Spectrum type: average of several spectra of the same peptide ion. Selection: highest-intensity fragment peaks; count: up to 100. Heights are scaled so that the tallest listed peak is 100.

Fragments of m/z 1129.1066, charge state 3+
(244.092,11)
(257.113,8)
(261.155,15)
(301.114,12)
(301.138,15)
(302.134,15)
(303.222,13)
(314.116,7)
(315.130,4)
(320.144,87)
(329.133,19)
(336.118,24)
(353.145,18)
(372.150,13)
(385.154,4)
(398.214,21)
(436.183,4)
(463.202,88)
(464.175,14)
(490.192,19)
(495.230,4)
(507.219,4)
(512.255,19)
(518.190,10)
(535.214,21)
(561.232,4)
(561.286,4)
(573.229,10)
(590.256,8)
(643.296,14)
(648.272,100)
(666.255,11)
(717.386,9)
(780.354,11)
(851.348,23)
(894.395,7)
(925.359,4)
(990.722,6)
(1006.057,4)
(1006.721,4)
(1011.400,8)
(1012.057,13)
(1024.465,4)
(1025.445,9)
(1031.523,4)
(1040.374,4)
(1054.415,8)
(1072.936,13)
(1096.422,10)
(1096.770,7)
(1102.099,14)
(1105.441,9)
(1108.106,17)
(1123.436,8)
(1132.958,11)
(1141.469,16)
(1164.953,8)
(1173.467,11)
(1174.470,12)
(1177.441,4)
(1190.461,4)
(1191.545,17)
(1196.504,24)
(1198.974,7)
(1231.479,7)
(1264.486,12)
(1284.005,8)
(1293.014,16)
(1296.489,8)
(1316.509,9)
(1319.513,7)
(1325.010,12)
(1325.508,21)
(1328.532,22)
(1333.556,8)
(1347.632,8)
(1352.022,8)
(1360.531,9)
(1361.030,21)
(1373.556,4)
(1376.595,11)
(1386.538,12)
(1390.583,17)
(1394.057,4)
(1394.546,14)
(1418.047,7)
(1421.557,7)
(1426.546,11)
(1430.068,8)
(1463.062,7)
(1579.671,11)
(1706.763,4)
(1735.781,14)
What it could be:
* YGDQAMAGMDHSQMM[Oxidation]GHMGHGNMNHMNHGGK (0.40)
* YGDQAMAGMDHSQM[Oxidation]MGHMGHGNMNHMNHGGK (0.35)
* YGDQAMAGMDHSQMMGHM[Oxidation]GHGNMNHMNHGGK (0.25)
Protein match: Multicopper oxidase CueO (cueO, P36649) | Species: Escherichia coli
Assignments (best match):
336.118  b3
1196.504  y11
1328.532  y25-CH4SO^2+
1325.508  y24^2+ isotope
1361.030  y25^2+ isotope
398.214  y4
535.214  b5
512.255  y5
1390.583  y13
1141.469  y21-CH4SO^2+
1293.014  y24-CH4SO^2+
261.155  y3
643.296  y6
464.175  b4
372.150  int(GDQA)
1264.486  y23-CH4SO^2+
301.114  int(GDQ)
1325.010  y24^2+
666.255  b6
1173.467  y21^2+
780.354  y7
1096.422  y20-NH3^2+
518.190  b5-NH3
1360.531  y25^2+
1025.445  y9
1352.022  y25-NH3^2+
1296.489  y23^2+
1164.953  y21-NH3^2+
1123.436  parent-NH3^3+
1333.556  y12
894.395  y8
507.219  a5
1040.374  b10
315.130  int(DQA)
925.359  b9
495.230  y5-NH3
1373.556  y13-NH3
1177.441  b11
436.183  a4

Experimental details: Organism: Escherichia coli. Peptides were fragmented with HCD.